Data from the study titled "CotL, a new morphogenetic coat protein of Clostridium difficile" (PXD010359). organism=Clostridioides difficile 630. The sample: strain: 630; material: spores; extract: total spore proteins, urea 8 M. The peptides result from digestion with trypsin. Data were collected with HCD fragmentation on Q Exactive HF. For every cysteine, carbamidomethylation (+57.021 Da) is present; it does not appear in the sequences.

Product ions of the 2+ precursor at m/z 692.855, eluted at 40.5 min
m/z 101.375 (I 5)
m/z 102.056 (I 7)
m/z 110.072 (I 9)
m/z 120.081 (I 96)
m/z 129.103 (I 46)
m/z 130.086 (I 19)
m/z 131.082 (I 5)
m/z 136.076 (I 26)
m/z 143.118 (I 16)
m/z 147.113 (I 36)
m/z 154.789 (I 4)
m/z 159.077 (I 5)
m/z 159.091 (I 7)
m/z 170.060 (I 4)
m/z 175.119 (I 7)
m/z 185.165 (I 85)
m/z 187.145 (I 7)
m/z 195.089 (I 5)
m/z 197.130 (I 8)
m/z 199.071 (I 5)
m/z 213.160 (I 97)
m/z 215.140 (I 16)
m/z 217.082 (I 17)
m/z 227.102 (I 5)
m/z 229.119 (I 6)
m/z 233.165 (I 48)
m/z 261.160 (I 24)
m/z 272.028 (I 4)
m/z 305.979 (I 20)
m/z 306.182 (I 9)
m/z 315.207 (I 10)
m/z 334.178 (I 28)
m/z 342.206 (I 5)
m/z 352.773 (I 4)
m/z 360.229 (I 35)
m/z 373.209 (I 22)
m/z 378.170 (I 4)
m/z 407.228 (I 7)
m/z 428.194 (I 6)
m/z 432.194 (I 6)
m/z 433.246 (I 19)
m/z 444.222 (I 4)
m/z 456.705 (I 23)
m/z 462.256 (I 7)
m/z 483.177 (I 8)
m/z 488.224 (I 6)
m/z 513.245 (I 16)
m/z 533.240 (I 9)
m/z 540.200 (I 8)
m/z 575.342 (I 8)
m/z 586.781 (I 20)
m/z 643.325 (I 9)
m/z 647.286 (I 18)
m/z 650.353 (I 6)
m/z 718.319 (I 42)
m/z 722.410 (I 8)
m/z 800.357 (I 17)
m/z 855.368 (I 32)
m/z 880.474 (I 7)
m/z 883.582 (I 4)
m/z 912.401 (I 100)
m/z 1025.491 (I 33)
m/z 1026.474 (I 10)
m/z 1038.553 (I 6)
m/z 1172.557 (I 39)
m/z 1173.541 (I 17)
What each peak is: 102.056: immonium E, 110.072: immonium H, 120.081: immonium F, 129.103: y1-H2O, 130.086: y1-NH3, 147.113: y1, 185.165: a2, 195.089: int GH, 213.160: b2, 227.102: int PE, 233.165: int LF-CO, 261.160: int LF, 360.229: b3, 373.209: y3, 428.194: y7++, 456.705: y8++, 483.177: int HANC, 513.245: y9++, 533.240: y4, 586.781: y10++, 643.325: y11++, 647.286: y5, 718.319: y6, 912.401: y8, 1025.491: y9, 1172.557: y10
Plausible peptides:
* VLFIGHANCPEK, probability 99%
Mods: only the fixed ones
Molecular formula: C62H97N17O17S
Calculated monoisotopic mass: 1383.6969 Da
Explained intensity: 69%
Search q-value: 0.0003
Protein: DegV family protein (CD630_26140, Q182U8)
Residues: 229-240
Order taken from the database: P10-E11